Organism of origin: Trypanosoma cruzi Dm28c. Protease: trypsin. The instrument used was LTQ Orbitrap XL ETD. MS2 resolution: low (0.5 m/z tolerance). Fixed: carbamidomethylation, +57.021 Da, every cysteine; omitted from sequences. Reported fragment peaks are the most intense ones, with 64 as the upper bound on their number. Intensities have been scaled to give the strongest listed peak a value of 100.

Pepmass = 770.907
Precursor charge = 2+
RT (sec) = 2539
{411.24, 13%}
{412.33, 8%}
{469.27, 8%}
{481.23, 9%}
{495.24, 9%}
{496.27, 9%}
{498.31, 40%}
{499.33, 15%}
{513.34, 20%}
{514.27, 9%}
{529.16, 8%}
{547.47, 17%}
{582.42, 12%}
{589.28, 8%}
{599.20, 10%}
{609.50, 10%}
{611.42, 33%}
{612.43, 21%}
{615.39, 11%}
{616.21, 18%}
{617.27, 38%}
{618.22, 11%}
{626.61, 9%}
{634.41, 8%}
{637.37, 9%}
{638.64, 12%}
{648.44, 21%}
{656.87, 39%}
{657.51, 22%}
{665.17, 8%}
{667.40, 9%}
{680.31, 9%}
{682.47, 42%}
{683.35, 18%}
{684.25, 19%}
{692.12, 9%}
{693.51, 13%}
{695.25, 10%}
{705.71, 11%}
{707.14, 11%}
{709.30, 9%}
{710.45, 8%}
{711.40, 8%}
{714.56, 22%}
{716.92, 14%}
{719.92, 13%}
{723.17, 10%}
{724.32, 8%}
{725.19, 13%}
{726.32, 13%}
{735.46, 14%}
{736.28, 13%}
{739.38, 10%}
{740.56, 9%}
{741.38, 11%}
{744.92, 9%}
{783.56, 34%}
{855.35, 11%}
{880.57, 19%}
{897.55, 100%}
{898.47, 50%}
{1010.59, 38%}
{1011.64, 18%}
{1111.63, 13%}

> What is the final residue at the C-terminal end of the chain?
The residue is arginine (R).

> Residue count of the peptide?
14 amino acid residues.

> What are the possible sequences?
IDNSTINTALSHVR
Confidence: 99%

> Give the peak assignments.
411.24 y3; 498.31 y4; 499.33 y4 M+1; 513.34 b5-H2O; 611.42 y5; 634.41 b12++; 656.87 y12++; 682.47 y6; 683.35 y6 M+1; 714.56 y13++; 741.38 b7-NH3; 783.56 y7; 897.55 y8; 898.47 y8 M+1; 1010.59 y9; 1011.64 y9 M+1; 1111.63 y10

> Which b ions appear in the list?
b12.

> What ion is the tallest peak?
Peak at m/z 897.55, assigned y8: the last 8 residues (NTALSHVR), charge 1+.

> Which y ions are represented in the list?
y3, y4, y5, y6, y7, y8, y9, y10, y12 and y13.